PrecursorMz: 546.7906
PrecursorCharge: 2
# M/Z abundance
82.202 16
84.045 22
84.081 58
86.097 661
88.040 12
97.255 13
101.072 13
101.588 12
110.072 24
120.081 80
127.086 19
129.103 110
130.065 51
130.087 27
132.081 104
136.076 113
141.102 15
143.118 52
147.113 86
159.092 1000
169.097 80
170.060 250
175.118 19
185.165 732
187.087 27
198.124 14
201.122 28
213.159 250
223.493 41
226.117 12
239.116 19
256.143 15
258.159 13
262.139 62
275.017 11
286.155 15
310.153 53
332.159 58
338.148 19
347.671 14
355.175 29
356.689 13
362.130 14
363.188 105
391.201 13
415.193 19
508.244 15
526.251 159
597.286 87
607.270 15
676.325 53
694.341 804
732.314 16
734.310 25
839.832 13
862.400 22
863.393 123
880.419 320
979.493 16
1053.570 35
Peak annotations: 147.11: y1 | 262.14: y2 | 363.19: y3 | 526.25: y4 | 597.29: y5 | 694.34: y6 | 347.67: y6++ | 880.42: y7 | 979.49: y8 | 213.16: b2 | 129.10: y1-H2O | 130.09: y1-NH3 | 508.24: y4-H2O | 676.33: y6-H2O | 863.39: y7-NH3 | 185.17: a2 | 141.10: int. PA-CO | 169.10: int. PA | 258.16: int. VW-CO | 286.16: int. VW | 332.16: int. PAY | 355.18: int. WPA | 84.08: imm(K-NH3) | 86.10: imm(L/I) | 88.04: imm(D) | 136.08: imm(Y) | 159.09: imm(W)
Suggested sequence: IVWPAYTDK 99%
Modified residues: none | Molecular formula: C53H77N11O14 | Monoisotopic mass: 1091.5651 Da | Backbone bonds with an ion: 8 of 8 | Protein match: Small secreted protein (BJF96_g6691, A0A2J8D9Z8) | Position in protein: 118-126 | Taxon: Verticillium dahliae | Observed mass: 1091.567 Da | Residues whose order the peaks leave open: none

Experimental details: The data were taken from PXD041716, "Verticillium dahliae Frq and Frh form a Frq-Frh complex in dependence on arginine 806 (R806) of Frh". Organism(s): Verticillium dahliae JR2. Recorded for this sample: strain: JR2; material: mycelium; medium: simulated xylem medium; time: 2 days; extract: GFP pull-down eluate. Proteins were subjected to digestion with trypsin. Mass spectrometer used: Q Exactive HF. Note that fragments of known charge are reported as if singly charged.